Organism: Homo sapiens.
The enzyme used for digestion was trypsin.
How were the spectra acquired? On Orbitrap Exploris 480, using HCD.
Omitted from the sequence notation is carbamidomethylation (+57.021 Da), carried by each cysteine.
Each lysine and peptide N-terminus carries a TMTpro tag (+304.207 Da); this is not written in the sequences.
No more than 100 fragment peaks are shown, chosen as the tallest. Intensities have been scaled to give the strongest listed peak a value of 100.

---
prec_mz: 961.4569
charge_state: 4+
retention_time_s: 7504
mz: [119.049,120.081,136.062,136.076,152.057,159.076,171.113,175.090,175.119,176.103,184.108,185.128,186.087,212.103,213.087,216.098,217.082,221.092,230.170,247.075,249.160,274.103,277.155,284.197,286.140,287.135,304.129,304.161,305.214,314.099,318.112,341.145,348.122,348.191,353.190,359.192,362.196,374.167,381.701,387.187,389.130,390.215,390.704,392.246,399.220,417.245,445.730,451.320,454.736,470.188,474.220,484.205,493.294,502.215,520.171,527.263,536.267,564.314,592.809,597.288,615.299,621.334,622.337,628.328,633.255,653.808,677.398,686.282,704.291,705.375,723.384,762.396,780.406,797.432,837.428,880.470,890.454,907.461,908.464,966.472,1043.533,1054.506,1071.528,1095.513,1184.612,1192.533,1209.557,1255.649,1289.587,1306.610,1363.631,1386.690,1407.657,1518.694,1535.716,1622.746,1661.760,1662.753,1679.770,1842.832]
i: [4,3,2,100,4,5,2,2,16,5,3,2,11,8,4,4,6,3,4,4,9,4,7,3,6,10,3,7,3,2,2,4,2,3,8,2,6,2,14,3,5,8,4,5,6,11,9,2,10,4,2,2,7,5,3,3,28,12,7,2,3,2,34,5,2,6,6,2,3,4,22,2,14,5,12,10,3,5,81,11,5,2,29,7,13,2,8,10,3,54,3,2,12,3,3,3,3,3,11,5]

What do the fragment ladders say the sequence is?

The precursor ion (m/z 961.4569, charge 4+) has a neutral mass of 3841.798 Da.

y ladder from the C-terminus, baseline water + proton = 19.018:
y1 175.119: +156.101 = R
y2 304.161: +129.042 = E
y3 417.245: +113.084 = L/I
y4 564.314: +147.069 = F
y5 677.398: +113.084 = L/I
y6 837.428: +160.030 = C(+57.02)
y7 966.472: +129.044 = E
y8 1095.513: +129.041 = E
y9 1209.557: +114.044 = N
y10 1306.610: +97.053 = P
y11 1407.657: +101.047 = T
y12 1535.716: +128.059 = Q
y13 1622.746: +87.030 = S
y14 1679.770: +57.024 = G
y15 1842.832: +163.062 = Y
What remains between the final y ion and the whole peptide (MH+)? 1999.97 = a stretch of undetermined residues

Here is the b series, read from the N-terminus and starting from a proton (1.007):
b1 392.246: +391.239 = S with the terminal +304.21
b2 493.294: +101.048 = T
b3 622.337: +129.043 = E
b4 723.384: +101.047 = T
b5 780.406: +57.022 = G
b6 908.464: +128.058 = Q
b7 1071.528: +163.064 = Y
b8 1184.612: +113.084 = L/I
b9 1255.649: +71.037 = A
b10 1386.690: +131.041 = M

From b 1386.690, y 1842.832 and the neutral mass: 614.29 = a stretch of undetermined residues

Result: STETGQYLAM<gap 614.29>YGSQTPNEECLFLER, incomplete where a mass is shown. Read L as L or I.

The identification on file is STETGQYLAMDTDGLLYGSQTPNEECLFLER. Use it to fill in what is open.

614.29: DTDGLL, 614.291 by calculation
Peptide mass: 3841.799 Da (calculated).

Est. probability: 0.99
Peak assignments:
| m/z | ion |
|---|---|
| 120.081 | immonium F |
| 136.076 | immonium Y |
| 159.076 | TG internal |
| 171.113 | GL internal |
| 175.119 | y1 |
| 184.108 | PN-CO internal |
| 185.128 | LA internal |
| 186.087 | GQ internal |
| 212.103 | PN internal |
| 216.098 | SQ internal |
| 217.082 | DT internal |
| 221.092 | YG internal |
| 247.075 | MD internal |
| 249.160 | YL-CO internal |
| 274.103 | TDG internal |
| 277.155 | YL internal |
| 284.197 | GLL internal |
| 286.140 | DGL internal |
| 287.135 | y2-NH3 |
| 304.161 | y2 |
| 305.214 | tag ion |
| 318.112 | AMD internal |
| 341.145 | PNE internal |
| 348.122 | MDT internal |
| 348.191 | YLA internal |
| 374.167 | GSQT internal |
| 387.187 | TDGL internal |
| 389.130 | DTDG internal |
| 392.246 | b1 |
| 417.245 | y3 |
| 470.188 | PNEE internal |
| 493.294 | b2 |
| 564.314 | y4 |
| 622.337 | b3 |
| 653.808 | y10^2 |
| 677.398 | y5 |
| 705.375 | b4-H2O |
| 723.384 | b4 |
| 762.396 | b5-H2O |
| 780.406 | b5 |
| 837.428 | y6 |
| 880.470 | a6 |
| 890.454 | b6-H2O |
| 908.464 | b6 |
| 966.472 | y7 |
| 1043.533 | a7 |
| 1054.506 | b7-NH3 |
| 1071.528 | b7 |
| 1095.513 | y8 |
| 1184.612 | b8 |
| 1192.533 | y9-NH3 |
| 1209.557 | y9 |
| 1255.649 | b9 |
| 1289.587 | y10-NH3 |
| 1306.610 | y10 |
| 1386.690 | b10 |
| 1407.657 | y11 |
| 1518.694 | y12-NH3 |
| 1535.716 | y12 |
| 1622.746 | y13 |
| 1661.760 | y14-H2O |
| 1662.753 | y14-NH3 |
| 1679.770 | y14 |
| 1842.832 | y15 |